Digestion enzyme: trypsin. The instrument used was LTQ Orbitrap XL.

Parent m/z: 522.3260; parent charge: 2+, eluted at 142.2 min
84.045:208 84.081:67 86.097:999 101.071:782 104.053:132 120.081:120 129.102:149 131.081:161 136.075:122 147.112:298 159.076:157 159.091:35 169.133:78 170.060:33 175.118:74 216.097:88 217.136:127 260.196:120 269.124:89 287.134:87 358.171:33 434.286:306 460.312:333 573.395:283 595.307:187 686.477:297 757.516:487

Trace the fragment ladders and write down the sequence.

At charge 2+, a precursor m/z of 522.3260 gives a neutral mass of 1042.637 Da.

Series: y; read from: C-terminus; start: water plus a proton (19.018):
y1 147.112: +128.094 = K
y2 260.196: +113.084 = L/I
y4 460.312: +200.116 = a gap that may be L/I + S, or T + V (this step gives no order)
y5 573.395: +113.083 = L/I
y6 686.477: +113.082 = L/I
y7 757.516: +71.039 = A
Remaining mass between the last y ion and MH+: 286.13 = an unresolved gap

b fragments, read from the N-terminus, starting with one proton (1.007):
b2 159.076: +158.069 = a gap that may be A + S, or G + T (this step gives no order)
b3 287.134: +128.058 = Q
b4 358.171: +71.037 = A

These singly charged ions give only part of the sequence: [gap 158.069]QALL[gap 200.116]LK. L = Leu or Ile.

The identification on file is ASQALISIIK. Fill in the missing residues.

The gap of 158.069 is AS, calculated 158.069.
The gap of 200.116 is SI, calculated 200.116.
Peptide mass: 1042.639 Da (calculated).

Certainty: 99%
Ions assigned: immonium Q-NH3 84.045 | immonium K-NH3 84.081 | immonium L/I 86.097 | immonium Q 101.071 | y1-H2O 129.102 | a2 131.081 | y1 147.112 | b2 159.076 | int SQ 216.097 | y2 260.196 | b3-H2O 269.124 | b3 287.134 | b4 358.171 | y8-H2O++ 434.286 | y4 460.312 | y5 573.395 | y6 686.477 | y7 757.516